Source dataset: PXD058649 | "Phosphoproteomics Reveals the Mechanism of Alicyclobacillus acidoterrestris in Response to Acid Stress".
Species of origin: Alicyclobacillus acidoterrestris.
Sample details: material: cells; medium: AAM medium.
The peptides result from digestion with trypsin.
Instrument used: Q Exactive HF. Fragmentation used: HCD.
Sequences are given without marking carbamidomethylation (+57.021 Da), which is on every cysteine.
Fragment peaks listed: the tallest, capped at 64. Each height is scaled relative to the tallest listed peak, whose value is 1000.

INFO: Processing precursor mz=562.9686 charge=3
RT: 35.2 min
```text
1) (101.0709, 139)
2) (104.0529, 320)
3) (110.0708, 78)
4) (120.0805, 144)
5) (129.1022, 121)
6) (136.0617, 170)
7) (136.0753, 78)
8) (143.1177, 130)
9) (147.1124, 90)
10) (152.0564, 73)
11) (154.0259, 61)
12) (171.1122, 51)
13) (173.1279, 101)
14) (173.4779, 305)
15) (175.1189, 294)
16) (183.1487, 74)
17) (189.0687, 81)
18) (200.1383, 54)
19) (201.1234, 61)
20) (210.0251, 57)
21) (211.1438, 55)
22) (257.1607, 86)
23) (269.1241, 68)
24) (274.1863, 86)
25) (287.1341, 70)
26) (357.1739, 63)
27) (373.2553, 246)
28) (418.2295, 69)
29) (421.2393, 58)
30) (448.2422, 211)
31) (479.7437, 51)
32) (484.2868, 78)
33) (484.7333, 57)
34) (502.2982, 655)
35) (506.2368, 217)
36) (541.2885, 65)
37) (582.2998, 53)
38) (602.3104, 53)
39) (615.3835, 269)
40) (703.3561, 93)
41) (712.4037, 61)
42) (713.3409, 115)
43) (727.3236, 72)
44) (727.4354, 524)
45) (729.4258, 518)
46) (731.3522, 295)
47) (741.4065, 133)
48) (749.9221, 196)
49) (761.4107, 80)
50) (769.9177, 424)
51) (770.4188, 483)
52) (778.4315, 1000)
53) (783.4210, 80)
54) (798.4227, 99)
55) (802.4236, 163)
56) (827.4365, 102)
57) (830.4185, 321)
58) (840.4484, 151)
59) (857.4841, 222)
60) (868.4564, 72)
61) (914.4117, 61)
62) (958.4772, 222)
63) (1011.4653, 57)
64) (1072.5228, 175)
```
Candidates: {"MGGERVTVQNLEVVR": "secure"}
Modified residues: none
Chemical formula: C70H123N23O23S
Precursor mass error: -2.6 ppm
Intensity explained: 65%
Source protein: Large ribosomal subunit protein uL3 (rplC, T0D820)
Matched peaks:
```text
1) (101.0709, 139) <Q immonium>
2) (104.0529, 320) <M immonium>
3) (110.0708, 78) <n/a>
4) (120.0805, 144) <n/a>
5) (129.1022, 121) <n/a>
6) (136.0617, 170) <n/a>
7) (136.0753, 78) <n/a>
8) (143.1177, 130) <n/a>
9) (147.1124, 90) <n/a>
10) (152.0564, 73) <n/a>
11) (154.0259, 61) <n/a>
12) (171.1122, 51) <n/a>
13) (173.1279, 101) <VT-CO internal>
14) (173.4779, 305) <n/a>
15) (175.1189, 294) <y_1>
16) (183.1487, 74) <n/a>
17) (189.0687, 81) <b_2>
18) (200.1383, 54) <n/a>
19) (201.1234, 61) <VT internal>
20) (210.0251, 57) <n/a>
21) (211.1438, 55) <n/a>
22) (257.1607, 86) <y_2-NH3>
23) (269.1241, 68) <n/a>
24) (274.1863, 86) <y_2>
25) (287.1341, 70) <n/a>
26) (357.1739, 63) <b_7-H2O++>
27) (373.2553, 246) <y_3>
28) (418.2295, 69) <n/a>
29) (421.2393, 58) <n/a>
30) (448.2422, 211) <n/a>
31) (479.7437, 51) <b_9++>
32) (484.2868, 78) <y_4-H2O>
33) (484.7333, 57) <n/a>
34) (502.2982, 655) <y_4>
35) (506.2368, 217) <n/a>
36) (541.2885, 65) <n/a>
37) (582.2998, 53) <n/a>
38) (602.3104, 53) <n/a>
39) (615.3835, 269) <y_5>
40) (703.3561, 93) <a_7>
41) (712.4037, 61) <y_6-NH3>
42) (713.3409, 115) <b_7-H2O>
43) (727.3236, 72) <n/a>
44) (727.4354, 524) <n/a>
45) (729.4258, 518) <y_6>
46) (731.3522, 295) <b_7>
47) (741.4065, 133) <y_13-NH3++>
48) (749.9221, 196) <y_13++>
49) (761.4107, 80) <n/a>
50) (769.9177, 424) <y_14-NH3++>
51) (770.4188, 483) <y_14-NH3++ isotope>
52) (778.4315, 1000) <y_14++>
53) (783.4210, 80) <n/a>
54) (798.4227, 99) <n/a>
55) (802.4236, 163) <a_8>
56) (827.4365, 102) <n/a>
57) (830.4185, 321) <b_8>
58) (840.4484, 151) <n/a>
59) (857.4841, 222) <y_7>
60) (868.4564, 72) <n/a>
61) (914.4117, 61) <n/a>
62) (958.4772, 222) <b_9>
63) (1011.4653, 57) <n/a>
64) (1072.5228, 175) <b_10>
```